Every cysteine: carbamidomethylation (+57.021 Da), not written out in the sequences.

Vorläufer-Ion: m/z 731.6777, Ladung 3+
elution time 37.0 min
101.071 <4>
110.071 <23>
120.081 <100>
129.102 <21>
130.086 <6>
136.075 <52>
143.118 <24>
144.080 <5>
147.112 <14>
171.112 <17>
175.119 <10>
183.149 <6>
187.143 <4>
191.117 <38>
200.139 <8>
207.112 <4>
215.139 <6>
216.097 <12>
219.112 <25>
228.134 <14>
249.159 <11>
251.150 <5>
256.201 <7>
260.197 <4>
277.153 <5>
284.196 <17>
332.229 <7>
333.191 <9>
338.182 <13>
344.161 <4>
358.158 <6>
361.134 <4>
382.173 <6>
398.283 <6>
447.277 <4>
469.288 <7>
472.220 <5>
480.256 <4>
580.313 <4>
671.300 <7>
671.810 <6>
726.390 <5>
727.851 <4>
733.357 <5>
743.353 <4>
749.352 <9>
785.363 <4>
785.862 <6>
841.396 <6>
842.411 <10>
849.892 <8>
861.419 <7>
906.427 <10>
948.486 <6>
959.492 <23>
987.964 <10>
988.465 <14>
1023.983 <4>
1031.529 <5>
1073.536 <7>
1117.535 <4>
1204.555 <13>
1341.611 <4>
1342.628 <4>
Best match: FAYLEDLHSEFDEQHGKK
Probability correct: 99%
Modifications: none; Monoisotopic mass: 2192.0174 Da; Precursor error: -2.8 ppm; Share of listed intensity explained: 62%; Bonds covered: 13 of 17; Order taken from the database: F1-A2, F11-D12, E13-Q14, G16-K17
Annotation:
  101.07 imm Q
  110.07 imm H
  120.08 imm F
  129.10 y1-H2O
  130.09 y1-NH3
  136.08 imm Y
  147.11 y1
  191.12 a2
  219.11 b2
  249.16 internal YL-CO
  251.15 internal LH
  277.15 internal YL
  332.23 y3
  338.18 internal LHS
  358.16 internal LED
  382.17 b3
  469.29 y4
  580.31 y5-NH3
  671.30 y11++
  726.39 y6
  727.85 y12++
  785.36 y13++
  785.86 y13++ M+1
  849.89 y14++
  906.43 y15++
  987.96 y16++
  988.47 y8
  1023.98 b17++
  1117.54 y9
  1204.56 y10
  1341.61 y11

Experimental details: Source organism: Homo sapiens. The sample: run type: fraction series; strain: HCCLM3; material: cells; health: hepatocellular carcinoma; method: Q Exactive, data-dependent LC-MS/MS. Acquired with HCD fragmentation.